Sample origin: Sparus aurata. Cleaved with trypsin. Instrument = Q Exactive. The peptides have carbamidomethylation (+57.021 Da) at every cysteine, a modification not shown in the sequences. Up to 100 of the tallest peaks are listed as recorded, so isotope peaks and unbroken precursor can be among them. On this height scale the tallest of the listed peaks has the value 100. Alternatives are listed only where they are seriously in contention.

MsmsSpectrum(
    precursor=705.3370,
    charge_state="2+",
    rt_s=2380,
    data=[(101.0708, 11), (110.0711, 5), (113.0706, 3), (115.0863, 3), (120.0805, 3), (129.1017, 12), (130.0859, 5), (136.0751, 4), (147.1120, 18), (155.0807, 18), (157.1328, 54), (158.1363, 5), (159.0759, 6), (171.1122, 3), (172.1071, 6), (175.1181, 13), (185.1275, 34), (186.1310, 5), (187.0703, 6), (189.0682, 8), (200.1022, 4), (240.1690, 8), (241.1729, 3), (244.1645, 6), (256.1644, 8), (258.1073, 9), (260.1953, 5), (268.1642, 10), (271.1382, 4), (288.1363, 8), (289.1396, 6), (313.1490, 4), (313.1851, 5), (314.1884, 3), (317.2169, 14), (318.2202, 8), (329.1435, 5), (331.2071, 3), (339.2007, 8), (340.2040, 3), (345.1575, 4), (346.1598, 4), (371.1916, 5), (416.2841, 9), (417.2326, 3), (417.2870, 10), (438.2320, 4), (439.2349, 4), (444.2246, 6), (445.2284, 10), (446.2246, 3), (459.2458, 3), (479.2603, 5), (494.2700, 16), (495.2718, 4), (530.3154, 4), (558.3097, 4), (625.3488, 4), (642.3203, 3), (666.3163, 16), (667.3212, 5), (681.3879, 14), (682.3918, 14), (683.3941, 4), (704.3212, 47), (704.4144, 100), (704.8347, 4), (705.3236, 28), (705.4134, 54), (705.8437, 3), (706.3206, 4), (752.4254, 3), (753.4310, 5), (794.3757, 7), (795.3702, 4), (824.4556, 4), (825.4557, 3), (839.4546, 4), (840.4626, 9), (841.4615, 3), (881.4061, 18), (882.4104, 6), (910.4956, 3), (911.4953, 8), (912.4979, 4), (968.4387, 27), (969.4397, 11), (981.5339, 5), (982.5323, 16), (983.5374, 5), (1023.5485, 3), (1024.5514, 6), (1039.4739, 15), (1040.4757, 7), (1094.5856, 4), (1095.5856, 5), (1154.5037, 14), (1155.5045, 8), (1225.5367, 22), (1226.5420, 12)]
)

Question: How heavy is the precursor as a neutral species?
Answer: It is 1408.659 Da, since (m/z − 1.00728) × 2 gives that value.

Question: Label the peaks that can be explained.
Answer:
| m/z | ion |
|---|---|
| 175.1181 | y1 |
| 331.2071 | y3 |
| 494.2700 | y4 |
| 666.3163 | y6 |
| 794.3757 | y7 |
| 881.4061 | y8 |
| 968.4387 | y9 |
| 1039.4739 | y10 |
| 1154.5037 | y11 |
| 1225.5367 | y12 |
| 185.1275 | b2 |
| 256.1644 | b3 |
| 371.1916 | b4 |
| 157.1328 | a2 |
| 258.1073 | int. ADA |
| 101.0708 | imm Q |
| 136.0751 | imm Y |
| 158.1363 | a2 isotope |
| 186.1310 | b2 isotope |
| 495.2718 | y4 isotope |
| 667.3212 | y6 isotope |
| 882.4104 | y8 isotope |
| 969.4397 | y9 isotope |
| 1040.4757 | y10 isotope |
| 1155.5045 | y11 isotope |
| 1226.5420 | y12 isotope |

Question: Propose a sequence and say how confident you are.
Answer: AIADASSQGDYGVR (99%)

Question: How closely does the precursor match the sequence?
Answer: The error is +0.8 ppm, given a calculated m/z of 705.3364.

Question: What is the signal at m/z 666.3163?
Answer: The peak at m/z 666.3163 is y6: the last 6 residues (GDYGVR), charge 1+.

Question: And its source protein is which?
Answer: 15-hydroxyprostaglandin dehydrogenase [NAD(+)] (hpgd, A0A671U0X7), residues 164 to 177.

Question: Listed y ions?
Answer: y1, y3, y4, y6, y7, y8, y9, y10, y11 and y12.